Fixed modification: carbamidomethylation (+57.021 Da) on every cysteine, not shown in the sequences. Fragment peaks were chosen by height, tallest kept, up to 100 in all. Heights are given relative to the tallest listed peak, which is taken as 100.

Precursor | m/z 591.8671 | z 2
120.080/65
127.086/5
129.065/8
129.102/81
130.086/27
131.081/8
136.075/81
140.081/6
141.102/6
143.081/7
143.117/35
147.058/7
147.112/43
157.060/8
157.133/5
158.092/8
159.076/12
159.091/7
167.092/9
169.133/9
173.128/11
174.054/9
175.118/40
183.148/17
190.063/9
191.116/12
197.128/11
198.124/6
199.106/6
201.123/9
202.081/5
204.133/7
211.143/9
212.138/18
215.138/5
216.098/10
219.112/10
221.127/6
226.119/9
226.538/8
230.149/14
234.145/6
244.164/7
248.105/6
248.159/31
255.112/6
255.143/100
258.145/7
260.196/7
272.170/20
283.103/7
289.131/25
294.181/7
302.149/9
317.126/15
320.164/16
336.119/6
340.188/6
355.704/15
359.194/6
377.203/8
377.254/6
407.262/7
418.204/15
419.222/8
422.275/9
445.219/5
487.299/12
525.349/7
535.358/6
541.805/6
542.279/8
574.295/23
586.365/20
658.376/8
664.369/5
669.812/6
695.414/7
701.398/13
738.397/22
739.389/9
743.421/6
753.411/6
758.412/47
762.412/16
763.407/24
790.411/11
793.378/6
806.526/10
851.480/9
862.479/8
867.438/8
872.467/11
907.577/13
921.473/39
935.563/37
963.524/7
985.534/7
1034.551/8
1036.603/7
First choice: AALLRPLAETK
Confidence: probable, 90%
Other possibilities: none found
PTMs: none | Elemental formula: C53H95N15O15 | Theoretical neutral mass: 1181.7132 Da | Precursor error: +5.4 ppm | Cleavages seen: 5 of 10 | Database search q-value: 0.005 | Observed mass: 1181.720 Da
Matched peaks: y1-H2O+ at 129.102, y1-NH3+ at 130.086, b2+ at 143.081, y1+ at 147.112, y2-H2O+ at 230.149, y2+ at 248.159, y3-H2O+ at 359.194, y3+ at 377.203, b5+ at 525.349, y6+ at 658.376, b8+ at 806.526, b9+ at 935.563, b10+ at 1036.603

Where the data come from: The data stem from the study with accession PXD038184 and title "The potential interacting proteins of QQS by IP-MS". Organism: Arabidopsis thaliana. Sample details: material: anthers; time: flower stage 12-15; extract: immunoprecipitate. The peptides come from proteins digested with trypsin. Mass spectrometer LTQ, fragmentation HCD.